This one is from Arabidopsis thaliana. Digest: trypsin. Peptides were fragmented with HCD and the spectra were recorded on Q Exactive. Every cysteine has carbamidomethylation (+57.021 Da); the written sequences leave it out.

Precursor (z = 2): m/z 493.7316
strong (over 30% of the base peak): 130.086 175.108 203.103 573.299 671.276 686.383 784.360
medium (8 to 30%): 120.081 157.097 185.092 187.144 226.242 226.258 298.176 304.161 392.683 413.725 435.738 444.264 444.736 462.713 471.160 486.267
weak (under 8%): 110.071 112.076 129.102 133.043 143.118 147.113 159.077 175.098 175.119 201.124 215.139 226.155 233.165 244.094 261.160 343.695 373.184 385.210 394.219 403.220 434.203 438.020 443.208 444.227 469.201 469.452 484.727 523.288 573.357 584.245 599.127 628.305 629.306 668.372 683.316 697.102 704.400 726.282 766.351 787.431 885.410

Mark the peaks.
y1 +R 175.119 | y2 +E 304.161 | y3 +S[Phospho] 471.160 | y4 +L 584.245 | y5 +S 671.276 | y6 +L 784.360 | y6++ 392.683 | y7 +T 885.410 | y7++ 443.208 | b2 +TT 203.103 | b4 +LS 403.220 | y3-H3PO4 373.184 | y4-H3PO4 486.267 | y5-H3PO4 573.299 | y6-H3PO4 686.383 | y6-H2O 766.351 | y6-H3PO4++ 343.695 | y7-H3PO4 787.431 | y7-H3PO4++ 394.219 | y7-H2O++ 434.203 | b2-H2O 185.092 | b3-H2O 298.176 | b4-H2O 385.210 | a2 175.108 | precursor-H2O++ 484.727 | int TL-CO 187.144 | int LS 201.124 | int TL 215.139

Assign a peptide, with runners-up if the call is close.
TTLSLS[Phospho]ER [very strong]

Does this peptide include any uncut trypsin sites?
No, none.

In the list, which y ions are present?
y1, y2, y3, y4, y5, y6 and y7.

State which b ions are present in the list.
b2 and b4.

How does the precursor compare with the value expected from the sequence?
A theoretical m/z of 493.7313 puts the error at +0.5 ppm.